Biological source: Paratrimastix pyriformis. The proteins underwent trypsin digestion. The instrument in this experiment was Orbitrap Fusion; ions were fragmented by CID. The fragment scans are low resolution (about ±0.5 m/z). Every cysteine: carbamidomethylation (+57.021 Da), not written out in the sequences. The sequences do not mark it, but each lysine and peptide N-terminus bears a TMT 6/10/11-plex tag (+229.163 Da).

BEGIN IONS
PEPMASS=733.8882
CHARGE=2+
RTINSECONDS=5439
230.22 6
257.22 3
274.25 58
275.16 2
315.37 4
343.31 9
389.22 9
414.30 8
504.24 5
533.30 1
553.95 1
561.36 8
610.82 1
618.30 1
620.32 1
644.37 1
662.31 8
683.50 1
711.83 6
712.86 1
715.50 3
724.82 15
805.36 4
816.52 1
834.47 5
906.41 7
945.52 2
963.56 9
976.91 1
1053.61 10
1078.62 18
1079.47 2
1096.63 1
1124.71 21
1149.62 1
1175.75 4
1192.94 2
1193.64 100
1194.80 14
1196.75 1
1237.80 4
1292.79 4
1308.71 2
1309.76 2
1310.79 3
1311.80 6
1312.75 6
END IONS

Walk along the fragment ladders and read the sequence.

Precursor: m/z 733.8882; charge: 2+; neutral mass: 1465.762 Da.

Here is the y series, read from the C-terminus and starting from water plus a proton (19.018):
y2 274.25: +255.23 = maybe R + V; order not shown
y3 389.22: +114.97 = D
y4 504.24: +115.02 = D
y? 805.36: +301.12 = maybe D + W; order not shown
y? 906.41: +101.05 = T
y? 1053.61: +147.20 = F
y? 1124.71: +71.10 = A
Subtracting the last y ion from MH+: 342.06 = L/I with the terminal +229.16

From the N-terminus, the b series, with one proton (1.007) as its origin:
b1 343.31: +342.30 = L/I with the terminal +229.16
b2 414.30: +70.99 = A
b3 561.36: +147.06 = F
b4 662.31: +100.95 = T
b6 834.47: +172.16 = maybe A + T, or D + G; order not shown
b7 963.56: +129.09 = E
b8 1078.62: +115.06 = D
b9 1193.64: +115.02 = D
b10 1292.79: +99.15 = V
Between the last b ion and the whole peptide (MH+ - H2O): 155.97 = R

Together the steps give LAFT[172.16 Da]EDDVR, with each open stretch written as its mass. Read L as L or I.

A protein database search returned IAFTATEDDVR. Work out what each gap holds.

172.16: AT, 172.085 by calculation
Peptide mass: 1465.762 Da (calculated).

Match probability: 99%
Marked peaks: y2-NH3 257.22; y2 274.25; a1 315.37; b1 343.31; y3 389.22; b2 414.30; y4 504.24; b3 561.36; b4-H2O 644.37; b4 662.31; b5-H2O 715.50; prec-H2O^2 724.82; y7 805.36; b6-H2O 816.52; b6 834.47; y8 906.41; b7-H2O 945.52; b7 963.56; y9 1053.61; b8 1078.62; b8 iso1 1079.47; y10 1124.71; b9 1193.64; b9 iso1 1194.80; b10 1292.79